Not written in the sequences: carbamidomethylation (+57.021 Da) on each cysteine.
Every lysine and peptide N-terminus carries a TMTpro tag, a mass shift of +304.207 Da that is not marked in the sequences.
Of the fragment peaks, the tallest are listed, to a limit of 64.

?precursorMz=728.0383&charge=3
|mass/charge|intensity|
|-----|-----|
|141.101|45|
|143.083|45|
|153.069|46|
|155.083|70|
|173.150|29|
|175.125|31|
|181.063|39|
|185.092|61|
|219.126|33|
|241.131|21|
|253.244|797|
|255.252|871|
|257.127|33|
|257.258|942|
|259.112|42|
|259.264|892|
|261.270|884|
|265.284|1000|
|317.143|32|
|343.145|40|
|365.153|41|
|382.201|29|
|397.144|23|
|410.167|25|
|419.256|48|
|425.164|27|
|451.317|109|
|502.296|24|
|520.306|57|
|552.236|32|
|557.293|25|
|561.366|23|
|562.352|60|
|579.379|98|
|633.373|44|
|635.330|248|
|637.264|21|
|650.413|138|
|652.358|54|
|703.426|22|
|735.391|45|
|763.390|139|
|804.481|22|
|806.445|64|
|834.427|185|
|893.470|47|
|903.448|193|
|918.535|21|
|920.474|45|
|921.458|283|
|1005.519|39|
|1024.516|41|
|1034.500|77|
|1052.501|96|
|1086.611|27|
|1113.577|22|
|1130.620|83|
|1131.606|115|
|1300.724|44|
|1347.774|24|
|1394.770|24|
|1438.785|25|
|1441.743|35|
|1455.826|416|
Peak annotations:
internal PDNT[-18.0106]: 410.167
b1: 419.256
y1: 451.317
b2-H2O: 502.296
b2: 520.306
y8-NH3²⁺: 557.293
y2-H2O: 561.366
y2-NH3: 562.352
y2: 579.379
b3: 635.330
y3: 650.413
a4: 735.391
b4: 763.390
y5: 804.481
b5: 834.427
a6: 893.470
b6-H2O: 903.448
y6: 918.535
b6: 921.458
b7-H2O: 1034.500
b7: 1052.501
y8-NH3: 1113.577
y8: 1130.620
Rank 1: NTDQASMPDNT[-18.0106]AAQK - 80%; NTDQASMPD[-18.0106]NTAAQK - 5%

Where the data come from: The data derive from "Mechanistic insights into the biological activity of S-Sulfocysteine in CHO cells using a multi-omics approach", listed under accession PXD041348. Material from Cricetulus griseus was analysed. Experimental condition: run type: fraction series; strain: CHO-K1 GS; material: cells; extract: tryptic peptides, high pH reversed-phase fraction; fraction: fraction 2. Enzyme used for proteolysis: trypsin. The instrument was timsTOF Pro.